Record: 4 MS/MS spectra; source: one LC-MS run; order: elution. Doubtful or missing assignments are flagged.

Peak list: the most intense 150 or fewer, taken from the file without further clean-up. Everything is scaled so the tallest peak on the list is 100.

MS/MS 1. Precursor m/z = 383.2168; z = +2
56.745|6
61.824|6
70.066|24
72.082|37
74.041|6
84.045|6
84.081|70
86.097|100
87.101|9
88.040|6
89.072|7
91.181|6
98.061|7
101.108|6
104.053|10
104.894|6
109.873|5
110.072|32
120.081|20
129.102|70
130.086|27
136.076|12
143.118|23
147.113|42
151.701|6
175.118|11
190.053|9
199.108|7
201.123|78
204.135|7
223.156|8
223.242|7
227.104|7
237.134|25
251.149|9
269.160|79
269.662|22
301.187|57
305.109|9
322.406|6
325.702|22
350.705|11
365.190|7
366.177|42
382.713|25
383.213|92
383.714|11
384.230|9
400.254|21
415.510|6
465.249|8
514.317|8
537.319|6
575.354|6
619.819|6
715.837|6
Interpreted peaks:
* 147.113 = y1
* 204.135 = y2
* 301.187 = y3
* 400.254 = y4
* 537.319 = y5
* 269.160 = y5^2
* 325.702 = y6^2
* 366.177 = b3
* 465.249 = b4
* 129.102 = y1-H2O
* 130.086 = y1-NH3
* 88.040 = a1
* 201.123 = a2
* 383.213 = prec^2
* 223.156 = internal-IH-CO
* 237.134 = internal-HV
* 251.149 = internal-IH
* 70.066 = immonium P
* 72.082 = immonium V
* 84.081 = immonium K-NH3
* 86.097 = immonium L/I
* 101.108 = immonium K
* 110.072 = immonium H
* 87.101 = immonium L/I iso1
* 269.662 = y5^2 iso1
* 383.714 = prec^2 iso1
Best hit: DIHVPGK
Posterior probability: 95%
Error: +1.3 ppm; Measured neutral mass: 764.419 Da

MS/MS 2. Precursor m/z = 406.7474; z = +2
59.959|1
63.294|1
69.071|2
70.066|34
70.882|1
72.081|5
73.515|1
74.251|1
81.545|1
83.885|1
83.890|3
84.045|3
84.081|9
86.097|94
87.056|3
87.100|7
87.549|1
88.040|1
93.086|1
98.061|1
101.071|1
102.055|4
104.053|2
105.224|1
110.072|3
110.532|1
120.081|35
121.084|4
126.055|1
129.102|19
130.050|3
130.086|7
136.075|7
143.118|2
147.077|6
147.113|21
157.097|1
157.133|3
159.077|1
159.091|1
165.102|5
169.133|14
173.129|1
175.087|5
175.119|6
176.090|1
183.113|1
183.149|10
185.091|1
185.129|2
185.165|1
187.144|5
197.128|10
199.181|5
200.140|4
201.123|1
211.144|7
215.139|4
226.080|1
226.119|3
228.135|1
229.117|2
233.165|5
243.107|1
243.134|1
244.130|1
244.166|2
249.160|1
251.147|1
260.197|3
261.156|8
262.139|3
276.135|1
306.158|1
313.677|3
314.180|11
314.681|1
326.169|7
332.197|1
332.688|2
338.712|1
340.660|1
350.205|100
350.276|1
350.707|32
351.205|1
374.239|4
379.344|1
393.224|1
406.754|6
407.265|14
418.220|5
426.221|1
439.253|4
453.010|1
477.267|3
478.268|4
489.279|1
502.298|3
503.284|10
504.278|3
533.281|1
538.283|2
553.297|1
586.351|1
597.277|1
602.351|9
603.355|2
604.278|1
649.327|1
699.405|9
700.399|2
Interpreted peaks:
* 147.113 = y1
* 261.156 = y2
* 374.239 = y3
* 503.284 = y4
* 602.351 = y5
* 699.405 = y6
* 350.205 = y6^2
* 211.144 = b2
* 439.253 = b4
* 129.102 = y1-H2O
* 130.086 = y1-NH3
* 244.130 = y2-NH3
* 183.149 = a2
* 169.133 = internal-PV-CO
* 197.128 = internal-PV
* 200.140 = internal-IN-CO
* 201.123 = internal-VE-CO
* 215.139 = internal-EI-CO
* 228.135 = internal-IN
* 229.117 = internal-VE
* 243.134 = internal-EI
* 326.169 = internal-PVE
* 553.297 = internal-PVEIN
* 70.066 = immonium P
* 72.081 = immonium V
* 84.045 = immonium E-H2O
* 84.081 = immonium K-NH3
* 86.097 = immonium L/I
* 87.056 = immonium N
* 102.055 = immonium E
* 87.100 = immonium L/I iso1
* 350.707 = y6^2 iso1
* 351.205 = y6^2 iso2
* 603.355 = y5 iso1
Best hit: IPVEINK
Posterior probability: 95%
Error: -0.1 ppm; Measured neutral mass: 811.480 Da

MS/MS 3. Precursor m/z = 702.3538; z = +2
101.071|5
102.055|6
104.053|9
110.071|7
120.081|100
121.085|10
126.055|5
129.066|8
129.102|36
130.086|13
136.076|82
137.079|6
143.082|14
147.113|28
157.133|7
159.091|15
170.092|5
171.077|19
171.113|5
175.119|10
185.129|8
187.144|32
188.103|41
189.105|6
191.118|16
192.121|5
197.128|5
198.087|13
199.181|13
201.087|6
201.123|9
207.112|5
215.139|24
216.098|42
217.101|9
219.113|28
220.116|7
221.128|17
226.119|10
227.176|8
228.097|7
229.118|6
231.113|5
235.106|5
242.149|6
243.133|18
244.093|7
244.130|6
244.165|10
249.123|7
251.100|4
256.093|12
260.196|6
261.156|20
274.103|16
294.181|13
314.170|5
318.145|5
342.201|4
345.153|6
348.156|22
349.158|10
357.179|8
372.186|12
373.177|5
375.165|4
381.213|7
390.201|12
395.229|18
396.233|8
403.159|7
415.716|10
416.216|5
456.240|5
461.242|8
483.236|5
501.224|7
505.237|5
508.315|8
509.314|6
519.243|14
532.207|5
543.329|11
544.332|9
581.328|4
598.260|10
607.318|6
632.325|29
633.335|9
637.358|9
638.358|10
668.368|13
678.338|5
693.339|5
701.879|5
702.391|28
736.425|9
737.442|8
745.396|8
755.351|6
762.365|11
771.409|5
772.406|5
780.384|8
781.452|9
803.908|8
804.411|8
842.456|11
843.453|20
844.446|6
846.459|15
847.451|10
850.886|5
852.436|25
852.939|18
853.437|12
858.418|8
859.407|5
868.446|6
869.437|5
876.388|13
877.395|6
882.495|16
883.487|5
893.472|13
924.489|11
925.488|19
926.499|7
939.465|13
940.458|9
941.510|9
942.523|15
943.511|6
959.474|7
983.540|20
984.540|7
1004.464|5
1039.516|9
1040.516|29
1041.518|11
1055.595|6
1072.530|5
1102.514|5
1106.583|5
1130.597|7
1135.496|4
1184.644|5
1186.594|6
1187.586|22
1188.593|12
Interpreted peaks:
* 147.113 = y1
* 294.181 = y2
* 381.213 = y3
* 581.328 = y5
* 781.452 = y7
* 882.495 = y8
* 983.540 = y9
* 274.103 = b3
* 129.102 = y1-H2O
* 130.086 = y1-NH3
* 256.093 = b3-H2O
* 403.159 = b4-H2O
* 120.081 = immonium F
* 121.085 = immonium F iso1
* 984.540 = y9 iso1
Best hit: DGTFTTISSLSFK
Posterior probability: 98%
Error: -3.5 ppm; Measured neutral mass: 1402.693 Da
Probably mixed in: NTFDGMVEITFK [z=2] - b2 216.098, y3 395.229, y4 508.315, y5 637.358, y6 736.425, y8 924.489, y9 1039.516

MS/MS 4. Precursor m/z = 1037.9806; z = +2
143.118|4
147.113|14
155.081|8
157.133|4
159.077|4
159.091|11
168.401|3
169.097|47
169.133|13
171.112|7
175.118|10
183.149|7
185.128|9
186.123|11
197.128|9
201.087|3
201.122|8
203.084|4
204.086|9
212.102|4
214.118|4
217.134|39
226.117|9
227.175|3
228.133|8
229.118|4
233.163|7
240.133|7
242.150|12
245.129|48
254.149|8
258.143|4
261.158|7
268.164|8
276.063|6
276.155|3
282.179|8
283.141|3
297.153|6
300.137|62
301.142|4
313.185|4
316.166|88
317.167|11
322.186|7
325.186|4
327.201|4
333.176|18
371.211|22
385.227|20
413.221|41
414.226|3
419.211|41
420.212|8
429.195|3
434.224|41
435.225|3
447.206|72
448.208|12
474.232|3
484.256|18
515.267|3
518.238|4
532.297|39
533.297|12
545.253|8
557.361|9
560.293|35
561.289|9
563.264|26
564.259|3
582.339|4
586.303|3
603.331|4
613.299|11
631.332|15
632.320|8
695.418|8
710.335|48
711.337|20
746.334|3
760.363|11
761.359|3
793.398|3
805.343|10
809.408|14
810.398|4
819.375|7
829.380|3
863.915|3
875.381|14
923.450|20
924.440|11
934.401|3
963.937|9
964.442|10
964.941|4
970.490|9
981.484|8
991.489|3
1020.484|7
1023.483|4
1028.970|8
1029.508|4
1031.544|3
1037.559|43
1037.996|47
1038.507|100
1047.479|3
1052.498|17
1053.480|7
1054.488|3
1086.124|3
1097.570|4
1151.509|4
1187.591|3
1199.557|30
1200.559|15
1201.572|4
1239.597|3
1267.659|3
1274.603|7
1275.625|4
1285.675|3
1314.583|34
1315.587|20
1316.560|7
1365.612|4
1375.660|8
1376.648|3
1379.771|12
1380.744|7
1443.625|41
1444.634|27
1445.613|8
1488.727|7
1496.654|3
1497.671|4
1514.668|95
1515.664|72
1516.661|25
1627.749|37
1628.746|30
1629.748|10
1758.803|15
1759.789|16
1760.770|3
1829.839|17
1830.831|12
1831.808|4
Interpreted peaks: no ion series assigned
Best hit: not identified
Measured neutral mass: 2073.947 Da

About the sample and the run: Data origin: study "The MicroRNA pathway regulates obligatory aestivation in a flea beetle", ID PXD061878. The specimen is from Psylliodes chrysocephalus. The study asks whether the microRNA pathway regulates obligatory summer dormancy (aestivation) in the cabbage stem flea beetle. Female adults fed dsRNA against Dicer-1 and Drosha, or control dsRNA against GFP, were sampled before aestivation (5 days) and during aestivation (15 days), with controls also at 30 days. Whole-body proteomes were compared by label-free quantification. Sample conditions: material: whole body, adult females (pool of 4). Enzymatic digestion was performed using trypsin. Instrument used: Q Exactive. Fragmentation used: HCD.